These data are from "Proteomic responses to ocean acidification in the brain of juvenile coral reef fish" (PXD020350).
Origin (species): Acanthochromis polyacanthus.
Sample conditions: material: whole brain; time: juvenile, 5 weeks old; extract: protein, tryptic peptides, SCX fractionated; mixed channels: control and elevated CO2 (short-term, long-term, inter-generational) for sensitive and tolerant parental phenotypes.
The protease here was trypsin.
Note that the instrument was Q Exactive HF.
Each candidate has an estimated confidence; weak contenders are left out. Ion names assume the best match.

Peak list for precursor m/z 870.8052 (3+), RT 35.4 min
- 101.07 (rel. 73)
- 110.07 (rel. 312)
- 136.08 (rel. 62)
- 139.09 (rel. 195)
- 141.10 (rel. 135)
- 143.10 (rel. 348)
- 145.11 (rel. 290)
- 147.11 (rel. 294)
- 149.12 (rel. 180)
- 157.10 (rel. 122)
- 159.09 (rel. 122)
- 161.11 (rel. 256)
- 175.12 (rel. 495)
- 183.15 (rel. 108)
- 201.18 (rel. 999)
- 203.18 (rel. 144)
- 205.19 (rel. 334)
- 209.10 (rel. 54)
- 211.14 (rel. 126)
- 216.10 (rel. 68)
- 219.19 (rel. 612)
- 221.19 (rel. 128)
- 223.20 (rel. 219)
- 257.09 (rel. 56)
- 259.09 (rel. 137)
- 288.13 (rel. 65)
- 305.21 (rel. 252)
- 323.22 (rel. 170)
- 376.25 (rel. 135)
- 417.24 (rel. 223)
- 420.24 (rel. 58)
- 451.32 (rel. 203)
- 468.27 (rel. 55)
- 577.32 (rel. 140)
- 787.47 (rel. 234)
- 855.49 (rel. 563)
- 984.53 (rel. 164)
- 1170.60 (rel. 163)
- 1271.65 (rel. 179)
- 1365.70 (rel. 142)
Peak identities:
y1+: 175.12
y3+: 417.24
y7+: 855.49
y8+: 984.53
y9+: 1170.60
y10+: 1271.65
immonium W: 159.09
tag ion: 305.21
Rank 1: [+304.2054]-K[+304.2054]DNMEITWEPLLDLER
Probability: 0.85
Next best: none
Elemental formula: C102[13C]14H188N28[15N]2O35S
Error: -1.8 ppm
Bond coverage: 6 of 15
Neutral mass: 2609.394 Da
Stretches of unproven order: K1-I6, P10-D13, L14-E15